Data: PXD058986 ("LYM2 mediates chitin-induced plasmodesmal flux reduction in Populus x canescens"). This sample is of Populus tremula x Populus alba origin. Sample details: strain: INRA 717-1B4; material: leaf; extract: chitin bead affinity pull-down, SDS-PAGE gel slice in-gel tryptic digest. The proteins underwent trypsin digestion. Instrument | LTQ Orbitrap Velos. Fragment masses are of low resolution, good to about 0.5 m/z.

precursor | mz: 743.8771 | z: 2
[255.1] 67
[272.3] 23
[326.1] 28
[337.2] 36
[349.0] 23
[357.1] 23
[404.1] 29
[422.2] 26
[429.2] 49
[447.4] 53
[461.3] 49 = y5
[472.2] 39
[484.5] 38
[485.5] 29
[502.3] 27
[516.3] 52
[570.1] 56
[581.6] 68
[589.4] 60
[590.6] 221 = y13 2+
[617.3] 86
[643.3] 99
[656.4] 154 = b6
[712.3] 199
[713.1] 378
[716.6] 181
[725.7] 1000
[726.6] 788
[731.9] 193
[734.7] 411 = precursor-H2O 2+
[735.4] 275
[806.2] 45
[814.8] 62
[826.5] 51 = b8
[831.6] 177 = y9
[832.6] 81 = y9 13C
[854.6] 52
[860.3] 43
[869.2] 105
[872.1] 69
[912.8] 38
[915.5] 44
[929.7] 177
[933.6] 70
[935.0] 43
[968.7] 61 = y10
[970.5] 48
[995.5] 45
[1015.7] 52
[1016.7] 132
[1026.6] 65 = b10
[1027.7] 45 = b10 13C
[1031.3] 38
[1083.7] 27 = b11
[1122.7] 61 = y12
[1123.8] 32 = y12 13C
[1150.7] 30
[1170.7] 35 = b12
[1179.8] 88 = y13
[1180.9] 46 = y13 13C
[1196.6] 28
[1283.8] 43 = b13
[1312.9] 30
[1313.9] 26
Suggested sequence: FC[+57.0215]GPGHGISIGSLGK
Estimated probability: 99%
Mods: carbamidomethylation on C2; Chemical formula: C65H103N19O19S; Calculated monoisotopic mass: 1485.7398 Da; Intensity explained: 24%; Bonds covered: 9 of 14; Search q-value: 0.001; Precursor neutral mass: 1485.740 Da; Specificity: one end was not made by the enzyme; Order not shown by the fragments: F1-C2, P4-G5, G7-I8, S9-I10, G14-K15